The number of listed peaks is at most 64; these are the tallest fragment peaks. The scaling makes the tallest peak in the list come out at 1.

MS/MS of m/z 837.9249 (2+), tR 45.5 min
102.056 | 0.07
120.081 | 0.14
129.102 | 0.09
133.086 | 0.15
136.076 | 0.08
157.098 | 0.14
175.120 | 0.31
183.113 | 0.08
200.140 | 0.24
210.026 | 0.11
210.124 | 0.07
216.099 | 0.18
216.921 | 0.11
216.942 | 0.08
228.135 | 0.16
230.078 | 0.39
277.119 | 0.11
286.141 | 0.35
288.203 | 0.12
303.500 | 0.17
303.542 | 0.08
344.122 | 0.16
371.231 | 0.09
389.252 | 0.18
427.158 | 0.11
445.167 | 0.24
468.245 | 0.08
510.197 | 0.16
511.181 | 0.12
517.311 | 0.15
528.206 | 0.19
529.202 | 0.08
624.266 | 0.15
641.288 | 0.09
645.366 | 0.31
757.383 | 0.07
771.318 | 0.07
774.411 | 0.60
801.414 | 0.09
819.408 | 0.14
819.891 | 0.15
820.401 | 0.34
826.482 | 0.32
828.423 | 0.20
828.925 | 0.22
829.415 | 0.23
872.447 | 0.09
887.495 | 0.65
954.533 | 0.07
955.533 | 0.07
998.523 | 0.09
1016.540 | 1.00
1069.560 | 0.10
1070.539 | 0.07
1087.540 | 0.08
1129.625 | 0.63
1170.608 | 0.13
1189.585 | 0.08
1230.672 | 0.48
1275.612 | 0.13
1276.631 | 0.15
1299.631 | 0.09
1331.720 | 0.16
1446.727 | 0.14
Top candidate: NDNTTLEIEQQTLR
Match confidence: very likely
Not ruled out: NDNTTLELEQQTLR, long shot
Leucine and isoleucine cannot be told apart here.
Theoretical neutral mass: 1673.8220 Da
Share of listed intensity explained: 54%
Cleavages seen: 12 of 13
What each peak is (best match): y1 175.120; y2 288.203; y3 389.252; y4 517.311; y5 645.366; y6 774.411; y7 887.495; y8 1016.540; y9 1129.625; y10 1230.672; y11 1331.720; b2 230.078; b3 344.122; b4 445.167; y6-NH3 757.383; y8-H2O 998.523; b4-H2O 427.158; b5-H2O 528.206; b6-H2O 641.288; b7-NH3 771.318; prec-NH3^2 829.415; int(NT) 216.099; E immonium 102.056

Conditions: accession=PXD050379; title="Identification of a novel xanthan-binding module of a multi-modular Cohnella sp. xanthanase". The sample comes from Cohnella sp. Recorded for this sample: strain: 56 VKM B-36720; genome: JAZDQE000000000; material: culture supernatant (secretome); extract: in-gel tryptic digest. Enzyme: trypsin. Instrument: Q Exactive HF (fragmentation by HCD).